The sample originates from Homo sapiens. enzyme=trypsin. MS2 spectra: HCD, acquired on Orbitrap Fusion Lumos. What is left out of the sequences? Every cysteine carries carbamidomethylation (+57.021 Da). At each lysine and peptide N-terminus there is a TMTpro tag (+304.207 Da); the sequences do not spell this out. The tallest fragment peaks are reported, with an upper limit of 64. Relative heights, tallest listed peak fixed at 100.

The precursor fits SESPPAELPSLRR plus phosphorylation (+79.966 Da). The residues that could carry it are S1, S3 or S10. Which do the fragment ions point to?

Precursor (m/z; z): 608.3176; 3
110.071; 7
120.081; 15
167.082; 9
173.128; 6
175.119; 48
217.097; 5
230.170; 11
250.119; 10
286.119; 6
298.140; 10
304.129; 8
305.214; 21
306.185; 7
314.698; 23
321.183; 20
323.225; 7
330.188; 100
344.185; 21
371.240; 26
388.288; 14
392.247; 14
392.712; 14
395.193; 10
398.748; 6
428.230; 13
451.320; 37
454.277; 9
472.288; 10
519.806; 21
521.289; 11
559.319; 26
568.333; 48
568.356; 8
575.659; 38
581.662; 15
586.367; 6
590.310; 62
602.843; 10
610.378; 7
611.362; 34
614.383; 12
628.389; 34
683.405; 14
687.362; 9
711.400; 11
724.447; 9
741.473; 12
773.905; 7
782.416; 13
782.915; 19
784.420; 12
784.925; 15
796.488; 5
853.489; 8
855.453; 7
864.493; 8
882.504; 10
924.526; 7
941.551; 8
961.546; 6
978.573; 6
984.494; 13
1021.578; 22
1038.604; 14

So it is S3: SES[Phospho]PPAELPSLRR. It is S3, and not S1, that fits b1 at 392.247 and b2 at 521.289. Take y6(2+) at 371.240, y10(2+) at 568.333 and y5 at 628.389: this evidence fits S3 and not S10.

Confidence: 0.99
Fragment annotation: {"175.12": "y1", "298.14": "internal PAE", "305.21": "tag ion", "306.19": "y5-NH3(2+)", "314.70": "y5(2+)", "371.24": "y6(2+)", "392.25": "b1", "395.19": "internal PPAE", "454.28": "internal PSLR", "519.81": "y9(2+)", "521.29": "b2", "568.33": "y10(2+)", "575.66": "precursor-H3PO4(3+)", "590.31": "b3-H3PO4", "602.84": "y11-H3PO4(2+)", "610.38": "y5-H2O", "611.36": "y5-NH3", "628.39": "y5", "687.36": "b4-H3PO4", "724.45": "y6-NH3", "741.47": "y6", "784.42": "b5-H3PO4", "853.49": "y7-NH3", "855.45": "b6-H3PO4", "924.53": "y8-NH3", "941.55": "y8", "984.49": "b7-H3PO4", "1021.58": "y9-NH3", "1038.60": "y9"}